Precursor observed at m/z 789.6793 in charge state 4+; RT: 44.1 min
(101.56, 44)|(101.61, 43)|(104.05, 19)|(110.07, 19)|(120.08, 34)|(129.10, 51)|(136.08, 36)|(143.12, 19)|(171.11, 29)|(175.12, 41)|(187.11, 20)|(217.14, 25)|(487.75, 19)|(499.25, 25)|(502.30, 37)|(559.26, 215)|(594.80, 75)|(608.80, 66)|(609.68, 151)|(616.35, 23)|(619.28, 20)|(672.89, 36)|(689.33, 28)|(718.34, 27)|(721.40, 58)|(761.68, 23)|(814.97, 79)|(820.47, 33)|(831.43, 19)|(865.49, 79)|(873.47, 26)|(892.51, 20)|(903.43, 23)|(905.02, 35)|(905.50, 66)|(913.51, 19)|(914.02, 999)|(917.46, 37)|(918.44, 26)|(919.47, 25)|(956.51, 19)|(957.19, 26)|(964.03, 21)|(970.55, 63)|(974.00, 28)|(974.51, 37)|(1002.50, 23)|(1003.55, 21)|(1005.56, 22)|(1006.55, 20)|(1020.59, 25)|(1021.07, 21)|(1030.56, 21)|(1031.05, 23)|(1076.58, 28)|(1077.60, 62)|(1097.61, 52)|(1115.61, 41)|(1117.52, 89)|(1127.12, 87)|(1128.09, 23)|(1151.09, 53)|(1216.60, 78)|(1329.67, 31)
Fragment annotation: y1 +R = 175.12, y10²⁺ = 502.30, y12²⁺ +ID = 616.35, y13²⁺ +L = 672.89, y16²⁺ +GNL = 814.97, y17²⁺ +T = 865.49, y18²⁺ +P = 914.02, y18³⁺ = 609.68, y19²⁺ +I = 970.55, y21²⁺ +DV = 1077.60, b2 +LG = 171.11, b5 +DNV = 499.25, b8 +KM[+15.9949]E = 903.43, b9 +V = 1002.50, b10 +D = 1117.52, b10²⁺ = 559.26, b11 +V = 1216.60, b11²⁺ = 608.80, b12 +I = 1329.67, y18-H2O²⁺ = 905.02, y18-NH3²⁺ = 905.50, a2 = 143.12, imm M = 104.05, imm F = 120.08
Proposed peptides:
#1 LGDNVKM[+15.9949]EVDVIPTGNLLIDRALGVGGFAR 90%
Modified residues: oxidation on M7; Molecular formula: C138H231N39O43S; Calculated mass: 3154.6809 Da; Precursor error: +2.3 ppm; Bond coverage: 13 of 29; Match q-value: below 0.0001; Protein match: Protein RecA (recA, B2UPW5); Protein positions: 41-70; Species: Akkermansia muciniphila; Residues whose order the peaks leave open: L1-G2, D3-V5, K6-E8, G15-L17, I19-D20, R21-A29

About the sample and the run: The origin of the sample is Akkermansia muciniphila ATCC BAA-835. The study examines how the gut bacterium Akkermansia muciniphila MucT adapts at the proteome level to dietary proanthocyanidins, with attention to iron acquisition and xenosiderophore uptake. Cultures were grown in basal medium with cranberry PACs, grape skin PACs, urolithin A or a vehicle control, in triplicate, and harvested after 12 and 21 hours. Recorded for this sample: strain: MucT (ATCC BAA-835); material: cells; medium: basal medium; treatment: vehicle control; time: 21 h. The digest was prepared with trypsin. The mass spectrometer used was Orbitrap Exploris 480, with HCD as the fragmentation method.